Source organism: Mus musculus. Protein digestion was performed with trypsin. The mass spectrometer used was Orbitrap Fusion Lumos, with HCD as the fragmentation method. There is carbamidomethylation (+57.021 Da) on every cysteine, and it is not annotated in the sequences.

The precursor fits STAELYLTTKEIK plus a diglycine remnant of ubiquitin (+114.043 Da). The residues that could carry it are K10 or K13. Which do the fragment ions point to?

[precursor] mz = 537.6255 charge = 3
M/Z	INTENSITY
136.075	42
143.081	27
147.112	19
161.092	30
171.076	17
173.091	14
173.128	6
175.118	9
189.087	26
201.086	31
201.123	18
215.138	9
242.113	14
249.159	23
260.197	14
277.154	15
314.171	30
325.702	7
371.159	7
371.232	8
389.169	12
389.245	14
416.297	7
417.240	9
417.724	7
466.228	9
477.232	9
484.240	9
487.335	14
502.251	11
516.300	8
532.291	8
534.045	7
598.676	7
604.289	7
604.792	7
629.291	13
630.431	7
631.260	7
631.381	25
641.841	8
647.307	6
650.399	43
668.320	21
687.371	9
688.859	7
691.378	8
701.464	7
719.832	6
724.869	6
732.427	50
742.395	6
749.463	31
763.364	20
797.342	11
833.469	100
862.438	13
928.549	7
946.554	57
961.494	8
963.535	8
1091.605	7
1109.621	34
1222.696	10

Modification site K10, peptide STAELYLTTK(+114.04)EIK. The evidence from y1 at 147.112, y2 at 260.197 and y3 at 389.245 fits K10 and not K13.

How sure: 99%
Annotated peaks: Y immonium = 136.08, y1 = 147.11, a2 = 161.09, b2-18 = 171.08, int. TA = 173.09, b2 = 189.09, int. AE = 201.09, int. LT = 215.14, b3-18 = 242.11, int. LY-28 = 249.16, y2 = 260.20, int. LY = 277.15, int. AEL = 314.17, b4-18 = 371.16, y3-18 = 371.23, b4 = 389.17, y3 = 389.25, y6^2 = 417.24, int. AELY = 477.23, b5-18 = 484.24, b5 = 502.25, y4 = 631.38, b6-18 = 647.31, y5 = 732.43, y6 = 833.47, y7-18 = 928.55, y7 = 946.55, y8-18 = 1091.61, y8 = 1109.62, y9 = 1222.70